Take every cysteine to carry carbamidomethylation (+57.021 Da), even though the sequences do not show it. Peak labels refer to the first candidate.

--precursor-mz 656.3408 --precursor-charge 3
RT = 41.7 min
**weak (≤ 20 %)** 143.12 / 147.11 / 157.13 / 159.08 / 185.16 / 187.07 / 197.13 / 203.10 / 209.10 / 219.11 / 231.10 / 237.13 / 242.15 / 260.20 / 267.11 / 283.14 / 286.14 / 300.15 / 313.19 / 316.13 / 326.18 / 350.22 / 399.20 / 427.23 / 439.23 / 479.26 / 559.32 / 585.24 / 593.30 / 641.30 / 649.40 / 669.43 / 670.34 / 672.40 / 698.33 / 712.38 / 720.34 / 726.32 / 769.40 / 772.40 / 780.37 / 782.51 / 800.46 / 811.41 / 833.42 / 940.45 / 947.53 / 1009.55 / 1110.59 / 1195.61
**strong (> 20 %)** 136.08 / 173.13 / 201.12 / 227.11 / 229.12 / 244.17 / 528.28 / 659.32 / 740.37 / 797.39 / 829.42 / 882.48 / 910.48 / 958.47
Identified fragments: int EG-CO (159.08); int TV-CO (173.13); a2 (185.16); int EG (187.07); int TV (201.12); int TT (203.10); y2-H2O (209.10); y2 (227.11); int VE (229.12); int VH (237.13); int HE (267.11); int VEG (286.14); int EGL (300.15); y3 (326.18); b3 (350.22); b7++ (399.20); y4 (427.23); int TTVH (439.23); b4 (479.26); y5 (528.28); b5 (593.30); y6-H2O (641.30); y6 (659.32); a6 (712.38); b6 (740.37); y7 (772.40); b7-NH3 (780.37); b7 (797.39); y8-H2O (811.41); y8 (829.42); a8 (882.48); b8 (910.48); y9-H2O (940.45); y9 (958.47); b9 (1009.55); b11 (1195.61)
Proposed sequence: VIHENFGIVEGLMTTVHA (very high)
PTMs: none
Calculated monoisotopic mass: 1965.9982 Da
Share of listed intensity explained: 72%
Bonds covered: 14 of 17
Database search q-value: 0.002
Taxon: Acetivibrio thermocellus
Precursor neutral mass: 1966.001 Da
Order not shown by the fragments: V1-H3, H17-A18

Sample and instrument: The sample: organism: SEM1b microbial consortium (Ruminiclostridium thermocellum, Coprothermobacter proteolyticus, Methanothermobacter thermautotrophicus and others); material: cells from culture; medium: spruce cellulose medium; time: 13 h. Enzyme: trypsin. Which instrument and fragmentation? Q Exactive and HCD.